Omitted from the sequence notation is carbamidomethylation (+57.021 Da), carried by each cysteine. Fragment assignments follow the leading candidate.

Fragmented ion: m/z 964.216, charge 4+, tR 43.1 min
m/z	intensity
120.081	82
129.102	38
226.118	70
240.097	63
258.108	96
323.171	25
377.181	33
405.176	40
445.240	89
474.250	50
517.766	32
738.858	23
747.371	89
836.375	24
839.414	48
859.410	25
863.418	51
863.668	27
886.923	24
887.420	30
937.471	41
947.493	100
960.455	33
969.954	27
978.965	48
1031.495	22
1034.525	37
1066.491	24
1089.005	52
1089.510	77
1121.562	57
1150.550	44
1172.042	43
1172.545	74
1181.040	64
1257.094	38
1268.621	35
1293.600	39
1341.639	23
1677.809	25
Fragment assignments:
y4 445.240
y8 947.493
y8(2+) 474.250
y9 1034.525
y9(2+) 517.766
y10 1121.562
y11 1268.621
y13(2+) 747.371
y15 1677.809
y15(2+) 839.414
y19(2+) 1066.491
y23(2+) 1257.094
y31(3+) 1150.550
b3 258.108
b4 405.176
b12 1341.639
b19(2+) 1031.495
b20(2+) 1089.005
b22(2+) 1181.040
b24(2+) 1293.600
y1-H2O 129.102
y13-NH3(2+) 738.858
b3-H2O 240.097
b22-H2O(2+) 1172.042
b22-NH3(2+) 1172.545
a4 377.181
int(PQ) 226.118
int(PPQ) 323.171
F immonium 120.081
b20(2+) M+1 1089.510
Best match: [+42.0106]-ASGFPPQKQETQPGVQHAMDPSPQFSSPNYKPSNK
Estimated confidence: strong, 90%
Modifications: acetylation on the N-terminus; Matched intensity: 82%; Bonds covered: 12 of 34; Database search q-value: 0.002; Taxon: Brassica napus; Measured neutral mass: 3852.835 Da; Residues the ladder does not order: A1-G3, P5-Q12, P13-Q16, H17-M19, P21-S22, P23-Q24, P28-K31, P32-K35

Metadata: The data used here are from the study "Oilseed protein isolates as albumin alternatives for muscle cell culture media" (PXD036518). Digestion of the proteins employed trypsin. The instrument was Orbitrap Exploris 480, and the fragmentation method was HCD.